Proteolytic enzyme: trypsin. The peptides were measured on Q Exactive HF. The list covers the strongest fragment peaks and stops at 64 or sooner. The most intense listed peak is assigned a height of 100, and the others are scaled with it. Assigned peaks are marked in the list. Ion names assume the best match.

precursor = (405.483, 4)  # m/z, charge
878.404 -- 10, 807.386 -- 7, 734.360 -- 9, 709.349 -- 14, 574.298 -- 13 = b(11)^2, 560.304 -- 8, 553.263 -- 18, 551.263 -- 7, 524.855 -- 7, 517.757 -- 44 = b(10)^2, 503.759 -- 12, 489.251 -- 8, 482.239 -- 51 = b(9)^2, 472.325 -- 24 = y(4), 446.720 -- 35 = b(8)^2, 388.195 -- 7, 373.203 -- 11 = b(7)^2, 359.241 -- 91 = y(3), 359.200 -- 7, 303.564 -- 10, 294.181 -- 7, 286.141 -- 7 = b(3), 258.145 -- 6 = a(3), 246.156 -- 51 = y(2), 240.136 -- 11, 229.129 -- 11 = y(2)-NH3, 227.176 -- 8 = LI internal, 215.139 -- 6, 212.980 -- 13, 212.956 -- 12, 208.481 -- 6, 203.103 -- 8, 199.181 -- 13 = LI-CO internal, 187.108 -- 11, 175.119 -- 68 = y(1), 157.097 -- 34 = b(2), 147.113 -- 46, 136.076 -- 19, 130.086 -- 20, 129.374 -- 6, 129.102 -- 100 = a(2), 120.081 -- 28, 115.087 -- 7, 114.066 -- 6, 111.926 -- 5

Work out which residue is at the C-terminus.
R (arginine).

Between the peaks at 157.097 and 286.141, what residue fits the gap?
Difference 129.044, in line with glutamate (E) (residue mass 129.043).

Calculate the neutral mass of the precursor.
Taking the proton mass 1.00728 off the m/z and then multiplying by 4 gives 1617.903 Da.

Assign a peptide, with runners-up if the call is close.
1. GVEKPPHM[+15.9949]AALILAR (almost certain)

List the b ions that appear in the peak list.
b2, b3, b7, b8, b9, b10 and b11.

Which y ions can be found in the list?
y1, y2, y3 and y4.

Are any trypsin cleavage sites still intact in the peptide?
There are none.

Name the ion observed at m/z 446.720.
Peak m/z 446.720 -> b(8)^2: the first 8 residues (GVEKPPHM), charge 2+.